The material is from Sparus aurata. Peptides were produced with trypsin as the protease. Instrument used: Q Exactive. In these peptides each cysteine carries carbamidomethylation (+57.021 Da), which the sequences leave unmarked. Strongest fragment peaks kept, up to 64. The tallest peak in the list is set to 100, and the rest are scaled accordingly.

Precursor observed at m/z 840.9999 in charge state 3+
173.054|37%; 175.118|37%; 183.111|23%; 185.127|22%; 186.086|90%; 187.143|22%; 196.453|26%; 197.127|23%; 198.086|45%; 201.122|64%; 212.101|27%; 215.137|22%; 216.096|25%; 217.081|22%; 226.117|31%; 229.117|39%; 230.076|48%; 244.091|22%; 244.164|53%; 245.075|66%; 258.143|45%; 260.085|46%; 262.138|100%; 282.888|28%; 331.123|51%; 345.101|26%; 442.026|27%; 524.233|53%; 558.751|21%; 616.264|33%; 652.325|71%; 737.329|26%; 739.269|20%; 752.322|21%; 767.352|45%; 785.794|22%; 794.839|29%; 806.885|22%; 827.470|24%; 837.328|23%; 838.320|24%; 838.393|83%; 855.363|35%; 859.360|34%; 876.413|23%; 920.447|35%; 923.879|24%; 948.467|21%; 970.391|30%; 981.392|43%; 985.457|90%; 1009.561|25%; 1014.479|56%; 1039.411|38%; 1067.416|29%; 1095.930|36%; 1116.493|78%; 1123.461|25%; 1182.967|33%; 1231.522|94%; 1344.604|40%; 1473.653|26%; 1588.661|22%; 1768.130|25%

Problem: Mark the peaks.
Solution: 262.14 [y(2) +DK], 524.23 [y(4) +FD], 652.33 [y(5) +K], 767.35 [y(6) +D], 838.39 [y(7) +A], 985.46 [y(8) +F], 1116.49 [y(9) +M], 558.75 [y(9) 2+], 1231.52 [y(10) +D], 616.26 [y(10) 2+], 1344.60 [y(11) +L], 1473.65 [y(12) +E], 737.33 [y(12) 2+], 1588.66 [y(13) +D], 794.84 [y(13) 2+], 859.36 [y(14) 2+ +E], 923.88 [y(15) 2+ +E], 981.39 [y(16) 2+ +D], 1067.42 [y(18) 2+ +GD], 1095.93 [y(19) 2+ +G], 216.10 [b(3) +ASG], 331.12 [b(4) +D], 198.09 [b(3)-H2O], 173.05 [internal GD], 201.12 [internal LD-CO], 217.08 [internal DE-CO], 229.12 [internal LD], 230.08 [internal GDG], 245.08 [internal DE], 260.09 [internal SGD], 345.10 [internal DGGD]

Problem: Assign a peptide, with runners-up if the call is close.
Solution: ASGDGGDDEEDELDMFADKFDDK (almost certain)

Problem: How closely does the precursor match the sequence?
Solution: We calculate m/z 840.9992, so the error is +0.8 ppm.